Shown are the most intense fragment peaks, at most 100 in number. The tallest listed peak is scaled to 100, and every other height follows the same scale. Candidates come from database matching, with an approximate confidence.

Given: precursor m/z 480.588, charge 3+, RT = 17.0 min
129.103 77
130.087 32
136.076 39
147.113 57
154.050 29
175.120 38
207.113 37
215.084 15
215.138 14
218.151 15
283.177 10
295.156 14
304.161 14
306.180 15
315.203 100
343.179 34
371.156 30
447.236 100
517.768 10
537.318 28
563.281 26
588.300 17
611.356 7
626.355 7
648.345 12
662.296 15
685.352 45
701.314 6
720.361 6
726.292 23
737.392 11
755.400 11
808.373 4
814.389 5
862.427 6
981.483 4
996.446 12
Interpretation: SGPGKAKEPGTDPAK (0.99)
Modified residues: none; Molecular formula: C61H102N18O22; Monoisotopic mass: 1438.7416 Da; Matched intensity: 54%; Backbone bonds with an ion: 7 of 14; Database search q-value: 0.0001; Observed mass: 1438.742 Da; Order not fixed by the main ion series: S1-G2, P3-K7, G10-D12
Fragment annotation: y1-H2O 129.10 | y1-NH3 130.09 | y1 147.11 | y2 218.15 | int. PGK 283.18 | y3 315.20 | y7++ 343.18 | int. PGTD 371.16 | b12++ 563.28 | y6 588.30 | int. PGKAKE 611.36 | b7 626.36 | y13++ 648.35 | y7 685.35 | b8-H2O 737.39 | b8 755.40 | y8 814.39

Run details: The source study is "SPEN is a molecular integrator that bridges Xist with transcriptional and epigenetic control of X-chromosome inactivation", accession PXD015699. In terms of species, the sample is from Mus musculus. The protease used was trypsin. Fragment spectra were generated by HCD and measured on Q Exactive HF-X.